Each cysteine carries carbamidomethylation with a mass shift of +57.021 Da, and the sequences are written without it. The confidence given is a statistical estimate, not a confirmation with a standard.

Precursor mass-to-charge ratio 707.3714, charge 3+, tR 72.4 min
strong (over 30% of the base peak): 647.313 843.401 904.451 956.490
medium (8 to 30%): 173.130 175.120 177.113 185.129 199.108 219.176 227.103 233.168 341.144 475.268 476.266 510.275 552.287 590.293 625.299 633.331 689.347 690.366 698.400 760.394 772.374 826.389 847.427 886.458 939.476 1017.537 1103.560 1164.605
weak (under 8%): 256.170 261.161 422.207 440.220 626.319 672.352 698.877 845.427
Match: DPQVNAFAIFIGSLGDQATR [98%]
Mods: none; Theoretical neutral mass: 2119.0698 Da; Precursor mass error: +10.6 ppm; Explained intensity: 78%; Protein match: von Willebrand factor A domain-containing protein 8 (VWA8, A3KMH1); Taxon: Homo sapiens; Measured neutral mass: 2119.092 Da; Order not fixed by the main ion series: D1-Q3, N5-A6, Q17-T19
Peak labels:
175.12  y1
475.27  y4
590.29  y5
647.31  y6
760.39  y7
847.43  y8
904.45  y9
1017.54  y10
1164.61  y11
341.14  b3
440.22  b4
625.30  b6
772.37  b7
843.40  b8
956.49  b9
1103.56  b10
886.46  y9-H2O
422.21  b4-H2O
826.39  b8-NH3
939.48  b9-NH3
185.13  internal-AI
233.17  internal-IF-CO
261.16  internal-IF

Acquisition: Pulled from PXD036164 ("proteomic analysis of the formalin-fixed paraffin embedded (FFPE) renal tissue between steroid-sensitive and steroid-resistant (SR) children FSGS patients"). The sample was taken from Homo sapiens. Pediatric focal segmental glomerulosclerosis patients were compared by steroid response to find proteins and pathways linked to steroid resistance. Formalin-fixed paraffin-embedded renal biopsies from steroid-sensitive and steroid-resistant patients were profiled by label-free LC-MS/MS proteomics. The sample: material: kidney biopsy, formalin-fixed paraffin-embedded; clinical group: focal segmental glomerulosclerosis (children). Proteolytic enzyme: trypsin. The fragmentation method was HCD, and the measurements were made on Q Exactive HF.